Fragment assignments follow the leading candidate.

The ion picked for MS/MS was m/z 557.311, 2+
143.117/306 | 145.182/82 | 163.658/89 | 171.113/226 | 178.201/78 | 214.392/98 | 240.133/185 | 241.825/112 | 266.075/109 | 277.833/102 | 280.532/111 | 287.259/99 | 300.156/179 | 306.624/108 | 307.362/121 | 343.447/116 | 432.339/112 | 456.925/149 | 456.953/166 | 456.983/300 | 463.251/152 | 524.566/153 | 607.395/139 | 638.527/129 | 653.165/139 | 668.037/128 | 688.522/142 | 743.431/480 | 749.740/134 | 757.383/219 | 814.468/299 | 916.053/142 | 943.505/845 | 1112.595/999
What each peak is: 814.468: y7, 943.505: y8 +E, 171.113: b2 +AV, 300.156: b3 +E, 463.251: y8-H2O²⁺, 143.117: a2
Candidate: AVENPTLELK
Chance of being right: 60%

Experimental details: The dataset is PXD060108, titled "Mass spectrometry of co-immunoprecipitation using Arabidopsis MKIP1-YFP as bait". Biological source: Arabidopsis thaliana. Recorded for this sample: strain: Col-0; extract: anti-YFP co-immunoprecipitate. The sample was digested using trypsin. Spectra from Q Exactive. Charge deconvolution was applied to those fragments whose charge was readable.